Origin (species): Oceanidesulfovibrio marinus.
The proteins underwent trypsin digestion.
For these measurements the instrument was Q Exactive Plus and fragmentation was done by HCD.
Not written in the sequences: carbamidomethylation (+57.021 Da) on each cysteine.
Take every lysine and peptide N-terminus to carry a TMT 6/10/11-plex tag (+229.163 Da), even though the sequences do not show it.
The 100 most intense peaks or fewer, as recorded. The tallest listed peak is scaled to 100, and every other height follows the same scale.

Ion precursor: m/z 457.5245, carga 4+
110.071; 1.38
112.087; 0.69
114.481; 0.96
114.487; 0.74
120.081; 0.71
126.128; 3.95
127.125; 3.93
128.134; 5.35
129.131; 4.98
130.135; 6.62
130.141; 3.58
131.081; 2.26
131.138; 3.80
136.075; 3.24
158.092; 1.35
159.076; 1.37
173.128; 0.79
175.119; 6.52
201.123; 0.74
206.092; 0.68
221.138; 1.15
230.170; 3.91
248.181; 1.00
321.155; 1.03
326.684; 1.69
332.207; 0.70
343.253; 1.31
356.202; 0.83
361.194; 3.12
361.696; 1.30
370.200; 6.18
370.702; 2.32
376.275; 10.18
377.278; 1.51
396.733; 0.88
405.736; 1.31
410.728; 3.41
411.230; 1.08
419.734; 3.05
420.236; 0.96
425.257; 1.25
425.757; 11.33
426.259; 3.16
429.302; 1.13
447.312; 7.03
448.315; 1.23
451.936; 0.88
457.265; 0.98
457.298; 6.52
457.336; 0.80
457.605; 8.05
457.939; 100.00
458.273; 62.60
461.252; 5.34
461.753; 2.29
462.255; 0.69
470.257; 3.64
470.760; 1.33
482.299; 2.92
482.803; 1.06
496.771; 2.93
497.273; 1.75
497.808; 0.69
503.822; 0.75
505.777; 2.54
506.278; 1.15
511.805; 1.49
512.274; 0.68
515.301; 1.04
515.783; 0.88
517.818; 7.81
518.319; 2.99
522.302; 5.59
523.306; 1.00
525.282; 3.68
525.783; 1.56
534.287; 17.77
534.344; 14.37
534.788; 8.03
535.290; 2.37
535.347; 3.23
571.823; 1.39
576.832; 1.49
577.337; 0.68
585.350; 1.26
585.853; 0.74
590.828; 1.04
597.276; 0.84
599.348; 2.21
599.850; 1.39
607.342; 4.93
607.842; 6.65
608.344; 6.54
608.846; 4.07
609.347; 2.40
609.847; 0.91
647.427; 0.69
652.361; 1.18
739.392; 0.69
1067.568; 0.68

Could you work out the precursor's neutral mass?
Neutral mass = 4 × (m/z − 1.00728) = 1826.069 Da.

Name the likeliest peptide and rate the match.
GLDHSVTAGIISAK, probability 99%

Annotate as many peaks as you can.
imm H	110.07
tag reporter	126.13
tag reporter	127.13
tag reporter	128.13
tag reporter	129.13
tag reporter	130.14
tag reporter	130.14
internal SA-CO	131.08
tag reporter	131.14
internal SA	159.08
internal VT-CO	173.13
internal VT	201.12
whole tag	230.17
b4++	326.68
b5-H2O++	361.19
b5-H2O++ 13C	361.70
b5++	370.20
b5++ 13C	370.70
y1	376.28
y1 13C	377.28
b6-H2O++	410.73
b6-H2O++ 13C	411.23
b6++	419.73
b6++ 13C	420.24
y2-H2O	429.30
y2	447.31
y2 13C	448.32
b7-H2O++	461.25
b7-H2O++ 13C	461.75
b7-H2O++ 13C2	462.26
b7++	470.26
b7++ 13C	470.76
b8-H2O++	496.77
b8-H2O++ 13C	497.27
b8++	505.78
b8++ 13C	506.28
b3	515.30
b9-H2O++	525.28
b9-H2O++ 13C	525.78
b9++	534.29
y3	534.34
b9++ 13C	534.79
b9++ 13C2	535.29
y3 13C	535.35
b10++	590.83
y4	647.43
b4	652.36
b5	739.39
b9	1067.57

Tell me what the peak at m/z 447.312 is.
The signal at m/z 447.312 corresponds to y2, namely the last 2 residues (AK), charge 1+.